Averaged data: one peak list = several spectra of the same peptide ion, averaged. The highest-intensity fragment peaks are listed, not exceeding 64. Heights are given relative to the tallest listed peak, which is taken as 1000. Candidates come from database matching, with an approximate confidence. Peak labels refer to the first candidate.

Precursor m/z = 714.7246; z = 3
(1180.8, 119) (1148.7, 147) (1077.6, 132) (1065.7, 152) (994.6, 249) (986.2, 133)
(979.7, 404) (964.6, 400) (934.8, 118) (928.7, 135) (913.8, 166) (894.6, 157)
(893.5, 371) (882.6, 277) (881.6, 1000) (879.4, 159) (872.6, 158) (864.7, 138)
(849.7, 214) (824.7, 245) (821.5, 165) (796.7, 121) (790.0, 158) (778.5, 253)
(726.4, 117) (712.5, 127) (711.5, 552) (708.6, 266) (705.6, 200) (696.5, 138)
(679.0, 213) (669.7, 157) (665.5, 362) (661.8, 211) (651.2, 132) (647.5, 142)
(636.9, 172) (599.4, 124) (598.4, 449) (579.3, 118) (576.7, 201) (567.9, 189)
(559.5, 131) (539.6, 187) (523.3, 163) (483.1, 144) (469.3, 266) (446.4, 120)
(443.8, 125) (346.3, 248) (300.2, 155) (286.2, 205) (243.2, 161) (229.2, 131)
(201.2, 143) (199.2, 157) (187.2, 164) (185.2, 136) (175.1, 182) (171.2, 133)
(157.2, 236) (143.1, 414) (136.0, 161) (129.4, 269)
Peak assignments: 157.2 = a2 or y1-H2O; 175.1 = y1; 185.2 = b2; 469.3 = y3; 539.6 = b11^2+; 598.4 = y4; 599.4 = y4 13C; 647.5 = y11^2+; 711.5 = y5; 712.5 = y5 13C; 778.5 = b8; 824.7 = y6; 849.7 = b9; 881.6 = y7; 979.7 = y18^2+; 994.6 = y8; 1065.7 = y9; 1077.6 = b11; 1148.7 = b12; 1180.8 = y10
Best match: ALPPAQEAALDALGLLEFFR - almost certain, 99%
PTMs: none
Formula: C100H156N24O28
Bonds covered: 12 of 19
Order not shown by the fragments: A1-L2, P3-A8

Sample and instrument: The sample was taken from Zea mays. The data were collected using HCD fragmentation. Fragments were measured at unit resolution, so match them within 0.5 m/z.